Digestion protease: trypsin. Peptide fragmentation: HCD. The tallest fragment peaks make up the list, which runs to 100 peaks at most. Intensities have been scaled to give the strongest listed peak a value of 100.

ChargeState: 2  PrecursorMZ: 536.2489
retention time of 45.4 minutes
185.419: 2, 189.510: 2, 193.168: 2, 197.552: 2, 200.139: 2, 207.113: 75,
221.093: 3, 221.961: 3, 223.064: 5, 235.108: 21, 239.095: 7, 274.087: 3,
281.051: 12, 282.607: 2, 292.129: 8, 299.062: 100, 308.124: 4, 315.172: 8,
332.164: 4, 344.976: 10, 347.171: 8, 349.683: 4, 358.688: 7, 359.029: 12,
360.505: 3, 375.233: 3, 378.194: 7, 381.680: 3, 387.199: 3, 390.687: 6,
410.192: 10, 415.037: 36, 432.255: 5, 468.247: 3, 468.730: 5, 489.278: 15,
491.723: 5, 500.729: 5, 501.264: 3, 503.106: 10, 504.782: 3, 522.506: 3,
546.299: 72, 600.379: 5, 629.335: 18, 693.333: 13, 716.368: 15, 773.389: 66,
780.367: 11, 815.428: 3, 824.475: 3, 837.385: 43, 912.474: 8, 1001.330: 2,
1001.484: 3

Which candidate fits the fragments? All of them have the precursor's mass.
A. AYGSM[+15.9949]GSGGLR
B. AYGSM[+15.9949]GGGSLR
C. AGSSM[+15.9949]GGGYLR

Final answer: B, AYGSM[+15.9949]GGGSLR.

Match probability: 99%
Fragment assignments: 375.233 is y3, 432.255 is y4, 489.278 is y5, 546.299 is y6, 693.333 is y7, 347.171 is y7^2, 780.367 is y8, 390.687 is y8^2, 837.385 is y9, 500.729 is y10^2, 235.108 is b2, 292.129 is b3, 629.335 is y7-CH4SO, 315.172 is y7-CH4SO^2, 716.368 is y8-CH4SO, 358.688 is y8-CH4SO^2, 381.680 is y8-H2O^2, 773.389 is y9-CH4SO, 410.192 is y9-H2O^2, 468.730 is y10-CH4SO^2, 491.723 is y10-H2O^2, 207.113 is a2, 221.093 is int YG, 308.124 is int YGS